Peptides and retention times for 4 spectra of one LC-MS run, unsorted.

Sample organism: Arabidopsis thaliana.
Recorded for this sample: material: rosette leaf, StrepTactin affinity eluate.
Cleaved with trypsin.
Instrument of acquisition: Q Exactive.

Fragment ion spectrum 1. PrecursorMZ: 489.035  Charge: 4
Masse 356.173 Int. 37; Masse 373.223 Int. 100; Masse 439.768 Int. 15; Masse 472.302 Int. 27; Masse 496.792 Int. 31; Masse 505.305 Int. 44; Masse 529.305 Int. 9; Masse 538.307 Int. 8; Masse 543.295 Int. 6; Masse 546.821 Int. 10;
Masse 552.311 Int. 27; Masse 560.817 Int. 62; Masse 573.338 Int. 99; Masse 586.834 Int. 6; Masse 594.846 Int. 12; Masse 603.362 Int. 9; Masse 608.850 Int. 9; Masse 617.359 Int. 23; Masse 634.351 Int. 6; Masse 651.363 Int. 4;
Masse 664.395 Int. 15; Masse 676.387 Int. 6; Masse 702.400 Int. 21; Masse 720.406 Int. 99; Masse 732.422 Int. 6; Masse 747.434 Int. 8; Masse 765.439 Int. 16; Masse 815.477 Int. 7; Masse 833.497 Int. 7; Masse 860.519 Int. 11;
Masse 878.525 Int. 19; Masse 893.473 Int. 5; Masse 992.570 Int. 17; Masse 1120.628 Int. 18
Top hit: VKHWITINQLFTVPTR
Assignment confidence: 99%
Fragment ions: y3 373.223, b7 2+ 439.768, b8 2+ 496.792, y9 2+ 538.307, b9-NH3 2+ 552.311, b9 2+ 560.817, y5 573.338, y10 2+ 594.846, b10-NH3 2+ 608.850, b10 2+ 617.359, b5 664.395, y6-H2O 702.400, y6 720.406, b12-H2O 2+ 732.422, b6-H2O 747.434, b6 765.439, y7-H2O 815.477, y7 833.497, b7-H2O 860.519, b7 878.525, b8 992.570, b9 1120.628
Eluted at 35.1 min

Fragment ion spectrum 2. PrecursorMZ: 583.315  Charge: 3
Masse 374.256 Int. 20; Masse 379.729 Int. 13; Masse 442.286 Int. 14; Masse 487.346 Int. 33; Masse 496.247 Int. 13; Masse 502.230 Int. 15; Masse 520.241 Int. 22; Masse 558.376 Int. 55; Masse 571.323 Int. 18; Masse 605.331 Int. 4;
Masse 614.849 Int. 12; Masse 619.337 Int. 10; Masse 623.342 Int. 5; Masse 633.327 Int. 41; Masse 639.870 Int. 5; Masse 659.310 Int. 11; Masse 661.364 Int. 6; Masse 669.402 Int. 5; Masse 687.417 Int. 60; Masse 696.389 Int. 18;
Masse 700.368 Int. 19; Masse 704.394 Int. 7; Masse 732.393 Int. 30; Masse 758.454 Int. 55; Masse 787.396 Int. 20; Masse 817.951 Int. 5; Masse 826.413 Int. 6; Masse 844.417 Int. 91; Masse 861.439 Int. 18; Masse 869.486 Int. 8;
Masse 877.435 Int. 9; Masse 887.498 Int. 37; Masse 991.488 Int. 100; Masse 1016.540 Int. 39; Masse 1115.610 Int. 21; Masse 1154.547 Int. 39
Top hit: (ac)-ADKYIVEEAEALAKR
Assignment confidence: 99%
Fragment ions: y3 374.256, y7 2+ 379.729, b4-H2O 502.230, b4 520.241, y5 558.376, a5 605.331, y11 2+ 614.849, b5 633.327, y6-H2O 669.402, y6 687.417, y12 2+ 696.389, b6 732.393, y7 758.454, y14 2+ 817.951, b7-NH3 844.417, b7 861.439, y8-H2O 869.486, y8 887.498, y9 1016.540, y10 1115.610
Eluted at 38.1 min

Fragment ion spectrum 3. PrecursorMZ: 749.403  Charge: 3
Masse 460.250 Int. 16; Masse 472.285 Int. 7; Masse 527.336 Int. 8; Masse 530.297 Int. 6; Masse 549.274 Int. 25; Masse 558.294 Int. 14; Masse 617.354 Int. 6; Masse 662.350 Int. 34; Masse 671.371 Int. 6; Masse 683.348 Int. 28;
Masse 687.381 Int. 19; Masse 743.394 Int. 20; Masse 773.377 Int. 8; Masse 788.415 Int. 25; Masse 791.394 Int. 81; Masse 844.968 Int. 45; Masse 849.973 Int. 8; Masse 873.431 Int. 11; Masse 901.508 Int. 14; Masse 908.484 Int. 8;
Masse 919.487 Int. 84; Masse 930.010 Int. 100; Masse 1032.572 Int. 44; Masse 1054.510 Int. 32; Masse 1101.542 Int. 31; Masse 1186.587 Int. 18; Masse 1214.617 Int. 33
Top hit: GSDKGILSDVELLKEITDASR
Assignment confidence: 99%
Fragment ions: y8 2+ 460.250, a6 530.297, y5 549.274, b6 558.294, y6 662.350, b7 671.371, y12 2+ 687.381, precursor-H2O 3+ 743.394, y7-H2O 773.377, y14 2+ 788.415, y7 791.394, y15 2+ 844.968, b9 873.431, y16 2+ 901.508, y8 919.487, y17 2+ 930.010, y9 1032.572, b11 1101.542, b12 1214.617
Eluted at 40.5 min

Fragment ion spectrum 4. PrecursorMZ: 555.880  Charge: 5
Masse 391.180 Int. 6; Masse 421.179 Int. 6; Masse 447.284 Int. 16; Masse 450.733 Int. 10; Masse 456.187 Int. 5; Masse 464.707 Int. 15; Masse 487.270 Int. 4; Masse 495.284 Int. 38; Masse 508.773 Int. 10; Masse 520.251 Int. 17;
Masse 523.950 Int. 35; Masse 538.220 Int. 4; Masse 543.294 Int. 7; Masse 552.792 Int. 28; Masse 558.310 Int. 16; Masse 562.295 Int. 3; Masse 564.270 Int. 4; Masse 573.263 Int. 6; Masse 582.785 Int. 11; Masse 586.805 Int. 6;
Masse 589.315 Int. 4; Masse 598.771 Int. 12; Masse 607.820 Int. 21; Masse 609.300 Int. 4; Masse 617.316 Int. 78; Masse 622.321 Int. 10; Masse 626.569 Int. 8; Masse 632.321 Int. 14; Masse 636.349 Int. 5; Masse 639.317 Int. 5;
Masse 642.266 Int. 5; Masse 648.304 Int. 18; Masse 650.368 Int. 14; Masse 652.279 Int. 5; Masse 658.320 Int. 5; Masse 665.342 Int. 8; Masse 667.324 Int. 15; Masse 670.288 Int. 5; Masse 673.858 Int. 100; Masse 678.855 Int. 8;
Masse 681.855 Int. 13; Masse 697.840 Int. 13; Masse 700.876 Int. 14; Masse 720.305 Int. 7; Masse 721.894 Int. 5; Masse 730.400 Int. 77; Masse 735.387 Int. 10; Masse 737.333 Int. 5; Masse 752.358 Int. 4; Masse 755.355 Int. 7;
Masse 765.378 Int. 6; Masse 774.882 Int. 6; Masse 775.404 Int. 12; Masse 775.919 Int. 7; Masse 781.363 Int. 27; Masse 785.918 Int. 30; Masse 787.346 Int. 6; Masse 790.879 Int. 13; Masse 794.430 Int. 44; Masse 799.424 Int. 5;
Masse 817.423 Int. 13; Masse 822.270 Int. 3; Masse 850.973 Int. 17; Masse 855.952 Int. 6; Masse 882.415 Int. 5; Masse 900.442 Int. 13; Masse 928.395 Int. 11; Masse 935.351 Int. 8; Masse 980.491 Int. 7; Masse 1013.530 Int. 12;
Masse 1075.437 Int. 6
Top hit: AHPDVFNM(ox)M(ox)LQILEDGRLTDSKGR
Assignment confidence: 99%
Fragment ions: b7 2+ 391.180, b4 421.179, b8-NH3 2+ 456.187, b8 2+ 464.707, y13 3+ 487.270, y9 2+ 495.284, b5 520.251, b9 2+ 538.220, y10 2+ 552.792, y5 562.295, y11 2+ 617.316, y12-NH3 2+ 665.342, b6 667.324, y12 2+ 673.858, int. PDVFNM(ox) 720.305, y13-NH3 2+ 721.894, y13 2+ 730.400, b7 781.363, y14-NH3 2+ 785.918, y14 2+ 794.430, y15 2+ 850.973, b8 928.395, b9 1075.437
Eluted at 31.3 min